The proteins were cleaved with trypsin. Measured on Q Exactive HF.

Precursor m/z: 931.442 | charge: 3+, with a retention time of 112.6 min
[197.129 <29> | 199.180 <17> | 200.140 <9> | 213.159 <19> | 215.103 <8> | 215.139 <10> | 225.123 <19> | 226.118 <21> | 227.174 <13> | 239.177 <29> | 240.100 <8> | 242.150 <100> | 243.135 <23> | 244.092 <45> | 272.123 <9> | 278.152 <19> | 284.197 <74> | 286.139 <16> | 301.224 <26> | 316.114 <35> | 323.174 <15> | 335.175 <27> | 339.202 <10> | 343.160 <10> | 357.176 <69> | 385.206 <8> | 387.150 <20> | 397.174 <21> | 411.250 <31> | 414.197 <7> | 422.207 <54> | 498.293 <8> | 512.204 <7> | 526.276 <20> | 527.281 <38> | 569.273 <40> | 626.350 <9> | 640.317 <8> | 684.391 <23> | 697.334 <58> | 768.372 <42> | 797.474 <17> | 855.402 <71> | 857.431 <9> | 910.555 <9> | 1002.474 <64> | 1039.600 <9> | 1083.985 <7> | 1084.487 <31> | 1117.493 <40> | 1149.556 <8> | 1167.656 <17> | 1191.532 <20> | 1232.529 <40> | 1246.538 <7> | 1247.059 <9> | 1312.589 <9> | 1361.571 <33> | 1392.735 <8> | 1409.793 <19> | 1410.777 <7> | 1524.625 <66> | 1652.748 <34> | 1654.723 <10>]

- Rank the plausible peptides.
  GLLQDVADEAKKYEDDFSAGAFSGMK
Match confidence: almost certain, 99%

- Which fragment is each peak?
  199.180 internal LL-CO; 200.140 internal AK; 215.103 internal DV; 227.174 internal LL; 242.150 internal LQ; 244.092 internal QD; 278.152 y2; 284.197 b3; 286.139 internal DVA; 316.114 internal ADE; 335.175 y3; 343.160 internal QDV; 357.176 internal LQD; 387.150 internal ADEA; 414.197 internal QDVA; 422.207 y4; 527.281 b5; 569.273 y5; 626.350 b6; 640.317 y6; 697.334 y7; 768.372 y8; 855.402 y9; 1002.474 y10; 1083.985 y20^2; 1117.493 y11; 1232.529 y12; 1246.538 y23-NH3^2; 1361.571 y13; 1524.625 y14; 1652.748 y15

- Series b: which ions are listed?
  b3, b5 and b6.